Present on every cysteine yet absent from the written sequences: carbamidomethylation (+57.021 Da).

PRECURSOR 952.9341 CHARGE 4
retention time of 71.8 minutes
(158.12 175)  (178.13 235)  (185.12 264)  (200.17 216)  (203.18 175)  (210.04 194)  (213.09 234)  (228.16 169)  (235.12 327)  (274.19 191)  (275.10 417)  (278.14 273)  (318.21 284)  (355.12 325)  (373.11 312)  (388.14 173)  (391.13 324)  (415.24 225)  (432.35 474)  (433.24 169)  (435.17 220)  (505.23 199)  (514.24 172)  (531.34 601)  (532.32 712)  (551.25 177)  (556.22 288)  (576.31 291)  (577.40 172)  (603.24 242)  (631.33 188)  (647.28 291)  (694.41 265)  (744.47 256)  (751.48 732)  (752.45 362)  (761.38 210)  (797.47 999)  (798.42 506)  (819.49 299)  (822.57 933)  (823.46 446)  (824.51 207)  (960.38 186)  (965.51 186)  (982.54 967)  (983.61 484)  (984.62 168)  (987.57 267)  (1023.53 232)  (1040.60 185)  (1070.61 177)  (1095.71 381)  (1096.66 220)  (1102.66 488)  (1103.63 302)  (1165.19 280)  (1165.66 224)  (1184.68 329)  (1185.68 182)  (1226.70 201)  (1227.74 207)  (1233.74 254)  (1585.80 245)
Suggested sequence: ETCNCLYNINAKPGEPHLIDQDMLCAGYVNGNK, fairly high, 90%
Calculated mass: 3807.7113 Da
Error: -1.1 ppm
Intensity explained: 47%
Backbone bonds with an ion: 13 of 32
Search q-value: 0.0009
Observed mass: 3807.707 Da
Order not shown by the fragments: E1-C3, C5-A11, K12-P13, G14-D22, G31-K33
Fragment ions:
m/z 318.21: y3
m/z 432.35: y4
m/z 531.34: y5
m/z 694.41: y6
m/z 751.48: y7
m/z 822.57: y8
m/z 982.54: y9
m/z 1095.71: y10
m/z 1226.70: y11
m/z 744.47: y20(3+)
m/z 819.49: y22(3+)
m/z 1102.66: y29(3+)
m/z 391.13: b3
m/z 505.23: b4
m/z 415.24: y4-NH3
m/z 213.09: b2-H2O
m/z 647.28: b5-H2O
m/z 761.38: b6-NH3
m/z 203.18: a2
m/z 965.51: y9-NH3 or y17-H2O(2+)
m/z 433.24: y4 M+1
m/z 752.45: y7 M+1
m/z 823.46: y8 M+1
m/z 983.61: y9 M+1
m/z 1096.66: y10 M+1

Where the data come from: For digestion, trypsin was used. Fragmentation mode: HCD. MS2 resolution: low (0.5 m/z tolerance).